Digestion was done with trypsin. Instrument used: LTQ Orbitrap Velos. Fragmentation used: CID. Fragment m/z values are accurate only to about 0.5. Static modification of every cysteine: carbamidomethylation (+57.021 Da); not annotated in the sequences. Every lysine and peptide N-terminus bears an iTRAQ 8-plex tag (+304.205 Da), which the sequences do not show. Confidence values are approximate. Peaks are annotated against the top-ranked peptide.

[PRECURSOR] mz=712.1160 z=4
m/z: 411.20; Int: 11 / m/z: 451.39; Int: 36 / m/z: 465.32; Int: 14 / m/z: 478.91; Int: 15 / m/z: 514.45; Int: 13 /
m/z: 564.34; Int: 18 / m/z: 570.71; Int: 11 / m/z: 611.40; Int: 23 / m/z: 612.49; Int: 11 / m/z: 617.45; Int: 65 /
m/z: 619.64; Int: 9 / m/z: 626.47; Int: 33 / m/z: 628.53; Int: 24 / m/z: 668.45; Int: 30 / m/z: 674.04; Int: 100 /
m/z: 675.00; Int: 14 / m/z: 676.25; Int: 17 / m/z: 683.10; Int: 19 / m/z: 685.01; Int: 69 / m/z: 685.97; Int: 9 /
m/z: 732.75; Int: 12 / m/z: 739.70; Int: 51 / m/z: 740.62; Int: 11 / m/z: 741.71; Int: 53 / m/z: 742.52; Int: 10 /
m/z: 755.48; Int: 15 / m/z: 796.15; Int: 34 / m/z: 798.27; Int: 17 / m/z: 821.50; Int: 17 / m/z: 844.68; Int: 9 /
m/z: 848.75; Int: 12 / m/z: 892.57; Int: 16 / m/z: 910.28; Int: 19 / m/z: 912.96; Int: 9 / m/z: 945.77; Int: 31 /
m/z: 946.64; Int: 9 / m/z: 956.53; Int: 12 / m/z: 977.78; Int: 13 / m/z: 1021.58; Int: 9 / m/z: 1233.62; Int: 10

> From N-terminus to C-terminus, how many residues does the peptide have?
A total of 20 residues.

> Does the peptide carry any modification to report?
None to report.

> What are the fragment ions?
y1 (451.39); b1 (465.32); y6++ (478.91); y7++ (514.45); b2 (564.34); y2 (611.40); y2 M+1 (612.49); b8++ (626.47); y9++ (628.53); y3 (668.45); b9++ (683.10); y10++ (685.01); b10++ (739.70); y11++ (741.71); y4 (755.48); b11++ (796.15); y12++ (798.27); b4 (821.50); b12-H2O++ (844.68); y13++ (848.75); b5 (892.57); b13++ (910.28); y14++ (912.96); b14++ (945.77); y6 (956.53); y15++ (977.78); b6 (1021.58); b8-H2O (1233.62)

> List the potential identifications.
CVQEAEETLLIDIASNSGCK [0.99]